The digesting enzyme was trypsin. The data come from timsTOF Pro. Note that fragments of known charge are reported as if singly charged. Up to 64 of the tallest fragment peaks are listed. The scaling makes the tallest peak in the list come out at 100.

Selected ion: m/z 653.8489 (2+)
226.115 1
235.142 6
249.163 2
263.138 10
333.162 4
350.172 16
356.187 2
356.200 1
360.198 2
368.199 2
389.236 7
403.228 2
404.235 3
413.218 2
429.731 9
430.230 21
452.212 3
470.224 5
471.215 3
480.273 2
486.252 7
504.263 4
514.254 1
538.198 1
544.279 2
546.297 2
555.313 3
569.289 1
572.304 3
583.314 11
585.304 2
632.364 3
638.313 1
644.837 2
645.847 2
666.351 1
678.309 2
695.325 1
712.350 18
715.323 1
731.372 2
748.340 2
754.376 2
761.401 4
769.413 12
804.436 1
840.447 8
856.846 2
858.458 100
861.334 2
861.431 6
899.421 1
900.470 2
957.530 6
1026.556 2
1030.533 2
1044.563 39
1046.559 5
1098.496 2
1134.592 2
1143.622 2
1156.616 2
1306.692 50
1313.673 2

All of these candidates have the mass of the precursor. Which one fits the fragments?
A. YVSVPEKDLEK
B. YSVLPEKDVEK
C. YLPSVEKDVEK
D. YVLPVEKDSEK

Select A (YVSVPEKDLEK). b and y ions matched: 12 for A, 3 for B, 2 for C and 3 for D.

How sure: near certain, 99%
Ions assigned: 389.236 y3, 504.263 y4, 632.364 y5, 761.401 y6, 858.458 y7, 429.731 y7 2+, 957.530 y8, 1044.563 y9, 1143.622 y10, 263.138 b2, 350.172 b3, 546.297 b5, 486.252 y4-H2O, 840.447 y7-H2O, 1026.556 y9-H2O, 235.142 a2, 644.837 p-H2O 2+, 1306.692 p, 470.224 internal PEKD, 712.350 internal PEKDLE